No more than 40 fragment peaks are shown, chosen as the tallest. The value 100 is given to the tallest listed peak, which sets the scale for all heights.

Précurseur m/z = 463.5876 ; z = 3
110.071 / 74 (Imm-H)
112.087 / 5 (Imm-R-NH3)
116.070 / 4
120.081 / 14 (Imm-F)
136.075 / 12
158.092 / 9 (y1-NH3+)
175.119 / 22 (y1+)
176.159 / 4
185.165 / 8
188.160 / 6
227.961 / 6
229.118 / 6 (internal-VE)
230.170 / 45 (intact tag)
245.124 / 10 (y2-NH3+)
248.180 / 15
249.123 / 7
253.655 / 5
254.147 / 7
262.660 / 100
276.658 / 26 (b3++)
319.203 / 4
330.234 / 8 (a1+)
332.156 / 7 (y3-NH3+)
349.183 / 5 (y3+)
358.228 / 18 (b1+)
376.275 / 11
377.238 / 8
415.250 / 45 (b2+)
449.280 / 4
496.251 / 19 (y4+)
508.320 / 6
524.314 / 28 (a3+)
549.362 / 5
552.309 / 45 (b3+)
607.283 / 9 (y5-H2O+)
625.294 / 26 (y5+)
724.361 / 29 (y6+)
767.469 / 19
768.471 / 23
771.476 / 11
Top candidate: (tmt)-QGHLVEFSSR
Confidence: 0.99
Modifications: a TMT 6/10/11-plex tag on the N-terminus
Monoisotopic mass: 1387.7411 Da
Precursor error: -0.1 ppm
Bond coverage: 8 of 9
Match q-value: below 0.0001
From protein: WD repeat domain 62, isoform G (Wdr62, M9PB01)
Stretches of unproven order: none

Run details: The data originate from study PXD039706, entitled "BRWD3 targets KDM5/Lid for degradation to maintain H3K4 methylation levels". Species: Drosophila melanogaster. Sample details: material: embryos; time: 18-24 h after egg laying; extract: anti-HA immunoprecipitation; mixed conditions: BRWD3-HA IP and Oregon-R control IP, 3 replicates each. The sample was digested using trypsin. Mass spectrometer Orbitrap Fusion, fragmentation HCD.